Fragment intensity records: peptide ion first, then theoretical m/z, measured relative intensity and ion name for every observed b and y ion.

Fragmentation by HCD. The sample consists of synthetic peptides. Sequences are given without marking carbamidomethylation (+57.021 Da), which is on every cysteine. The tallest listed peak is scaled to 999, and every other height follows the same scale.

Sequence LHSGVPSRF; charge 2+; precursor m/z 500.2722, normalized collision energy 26
251.150	649	b(2)
338.182	90	b(3)
395.204	20	b(4)
417.733	30	b(8)++
443.730	460	y(8)++
494.272	120	b(5)
506.272	220	y(4)
605.341	20	y(5)
662.362	180	y(6)
749.394	999	y(7)

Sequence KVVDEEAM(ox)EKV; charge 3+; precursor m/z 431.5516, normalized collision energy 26
118.086	190	y(1)
228.171	120	b(2)
246.181	290	y(2)
261.633	100	y(4)++
297.152	300	y(5)++
327.239	310	b(3)
375.224	380	y(3)
442.266	599	b(4)
522.259	929	y(4)
571.309	889	b(5)
593.296	999	y(5)
700.351	689	b(6)
722.339	220	y(6)
771.388	210	b(7)
1047.466	70	b(9)

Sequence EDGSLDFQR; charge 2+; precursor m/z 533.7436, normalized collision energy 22
175.119	160	y(1)
245.077	120	b(2)
302.098	20	b(3)
303.178	180	y(2)
339.682	50	y(5)++
383.198	40	y(6)++
389.130	50	b(4)
411.709	70	y(7)++
450.246	400	y(3)
469.222	30	y(8)++
502.214	30	b(5)
565.273	999	y(4)
617.241	20	b(6)
678.357	390	y(5)
765.389	60	y(6)
822.410	210	y(7)
937.437	20	y(8)

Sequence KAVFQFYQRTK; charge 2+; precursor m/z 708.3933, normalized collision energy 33
147.113	40	y(1)
200.139	220	b(2)
248.160	50	y(2)
299.208	380	b(3)
404.262	140	y(3)
446.276	180	b(4)
485.759	50	y(7)++
532.320	190	y(4)
559.293	170	y(8)++
574.335	70	b(5)
584.817	70	b(9)++
608.827	210	y(9)++
635.341	50	b(10)++
644.346	290	y(10)++
695.383	440	y(5)
721.403	50	b(6)
842.452	799	y(6)
884.466	20	b(7)
970.510	679	y(7)
1012.525	20	b(8)
1117.579	999	y(8)
1216.647	380	y(9)
1269.674	20	b(10)
1287.684	330	y(10)

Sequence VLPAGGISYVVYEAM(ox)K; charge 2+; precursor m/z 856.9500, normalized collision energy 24
213.160	30	b(2)
365.185	10	y(3)
494.228	10	y(4)
495.293	10	b(6)
608.377	20	b(7)
657.291	30	y(5)
750.874	999	y(14)++
756.360	30	y(6)
807.416	40	y(15)++
855.428	30	y(7)
1018.491	20	y(8)
1105.523	80	y(9)
1218.608	10	y(10)
1275.629	20	y(11)
1332.650	50	y(12)
1403.688	20	y(13)
1500.740	50	y(14)

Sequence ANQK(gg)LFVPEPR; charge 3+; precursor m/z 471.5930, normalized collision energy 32
175.119	70	y(1)
186.087	50	b(2)
249.637	230	y(4)++
272.172	589	y(2)
314.146	40	b(3)
401.214	40	y(3)
498.267	999	y(4)
556.284	60	b(4)
597.336	100	y(5)
669.368	100	b(5)
744.404	80	y(6)
816.436	110	b(6)

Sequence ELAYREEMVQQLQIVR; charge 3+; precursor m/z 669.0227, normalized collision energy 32
175.119	390	y(1)
243.134	150	b(2)
274.187	220	y(2)
314.711	40	y(5)++
387.271	380	y(3)
442.769	40	y(7)++
511.734	40	b(8)++
515.330	759	y(4)
561.268	30	b(9)++
628.414	789	y(5)
633.336	40	b(5)
689.327	40	b(11)++
756.473	999	y(6)
762.378	60	b(6)
764.917	60	y(12)++
846.448	190	y(13)++
881.967	809	y(14)++
884.531	749	y(7)
891.421	340	b(7)
983.600	110	y(8)
1022.461	579	b(8)
1121.530	410	b(9)
1249.588	150	b(10)
1377.647	70	b(11)

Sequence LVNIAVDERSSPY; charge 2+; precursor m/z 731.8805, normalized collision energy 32
182.081	100	y(1)
213.160	390	b(2)
279.134	539	y(2)
327.203	829	b(3)
366.166	30	y(3)
440.287	100	b(4)
511.324	60	b(5)
609.299	70	y(5)
738.342	460	y(6)
853.369	380	y(7)
952.437	490	y(8)
1010.563	30	b(9)
1023.474	999	y(9)
1097.595	20	b(10)
1136.558	170	y(10)
1184.627	150	b(11)
1250.601	370	y(11)
1349.670	20	y(12)

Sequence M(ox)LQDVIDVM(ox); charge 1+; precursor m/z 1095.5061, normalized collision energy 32
166.053	180	y(1)
261.127	380	b(2)
265.122	170	y(2)
380.149	50	y(3)
389.185	450	b(3)
493.233	70	y(4)
504.212	999	b(4)
592.301	10	y(5)
603.281	420	b(5)
716.365	50	b(6)
831.392	70	b(7)